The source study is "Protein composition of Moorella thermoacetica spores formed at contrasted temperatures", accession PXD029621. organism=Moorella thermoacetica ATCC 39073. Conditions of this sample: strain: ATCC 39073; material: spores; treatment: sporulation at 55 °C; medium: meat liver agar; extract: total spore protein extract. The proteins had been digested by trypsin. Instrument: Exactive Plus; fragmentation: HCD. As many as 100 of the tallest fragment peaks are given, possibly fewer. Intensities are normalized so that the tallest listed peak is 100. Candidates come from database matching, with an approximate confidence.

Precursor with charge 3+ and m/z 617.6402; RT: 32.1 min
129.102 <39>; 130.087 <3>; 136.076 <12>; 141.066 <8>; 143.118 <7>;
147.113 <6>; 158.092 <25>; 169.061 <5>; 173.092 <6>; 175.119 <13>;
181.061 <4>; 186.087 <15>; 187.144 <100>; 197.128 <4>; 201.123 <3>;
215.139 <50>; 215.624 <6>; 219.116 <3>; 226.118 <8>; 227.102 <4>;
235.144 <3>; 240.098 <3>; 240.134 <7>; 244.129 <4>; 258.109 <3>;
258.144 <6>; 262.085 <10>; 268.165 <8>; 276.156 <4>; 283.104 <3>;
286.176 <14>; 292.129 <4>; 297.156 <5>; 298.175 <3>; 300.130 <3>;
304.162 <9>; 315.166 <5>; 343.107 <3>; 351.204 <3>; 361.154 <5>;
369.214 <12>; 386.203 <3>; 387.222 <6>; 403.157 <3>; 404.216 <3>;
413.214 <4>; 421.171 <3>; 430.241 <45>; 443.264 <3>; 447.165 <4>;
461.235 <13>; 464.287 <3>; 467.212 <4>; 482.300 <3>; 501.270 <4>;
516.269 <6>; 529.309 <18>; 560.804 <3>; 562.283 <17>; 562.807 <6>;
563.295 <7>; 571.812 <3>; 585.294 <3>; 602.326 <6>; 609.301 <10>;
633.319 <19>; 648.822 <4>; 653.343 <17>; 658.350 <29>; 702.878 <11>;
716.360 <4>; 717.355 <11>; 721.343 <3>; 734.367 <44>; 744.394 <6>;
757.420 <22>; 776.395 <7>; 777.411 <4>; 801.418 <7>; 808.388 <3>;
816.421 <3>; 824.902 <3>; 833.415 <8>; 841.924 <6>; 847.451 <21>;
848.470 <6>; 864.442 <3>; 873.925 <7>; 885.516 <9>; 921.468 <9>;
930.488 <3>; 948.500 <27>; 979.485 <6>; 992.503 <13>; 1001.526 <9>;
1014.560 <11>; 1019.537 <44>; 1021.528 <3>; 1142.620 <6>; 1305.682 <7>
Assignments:
ion	m/z
y1 +R	175.119
y4 +PAS	430.241
y4(2+)	215.624
y5 +V	529.309
y6 +E	658.350
y7 +V	757.420
y8 +K	885.516
y8(2+)	443.264
y9 +E	1014.560
y10 +Q	1142.620
y10(2+)	571.812
y11 +Y	1305.682
y11(2+)	653.343
y12(2+) +V	702.878
y13(2+) +M[+15.9949]	776.395
y14(2+) +N	833.415
b2 +NA	186.087
b3 +N	300.130
b4 +M[+15.9949]	447.165
y4-NH3	413.214
y10-H2O(2+)	562.807
y10-NH3(2+)	563.295
y13-CH4SO(2+)	744.394
y14-CH4SO(2+)	801.418
y14-NH3(2+)	824.902
b2-NH3	169.061
b3-NH3	283.104
a2	158.092
VPA internal	268.165
NM[+15.9949]V internal	361.154
QEK internal	386.203
YQE internal	421.171
Imm-Y	136.076
Ranked matches:
- NANM[+15.9949]VYQEKVEVPASR, 99%
Calculated monoisotopic mass: 1849.8992 Da
Mass error: -0.3 ppm
Bond coverage: 12 of 15
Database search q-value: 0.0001
Precursor neutral mass: 1849.899 Da
Likely also present: TLATLTATGQEK/2 at m/z 617.34, with y1 147.113, b2 215.139, y2 276.156, b3 286.176, b4 387.222, y3 404.216, y4 461.235, y5 562.283, y6 633.319, y7 734.367, y8 847.451, y9 948.500, y10 1019.537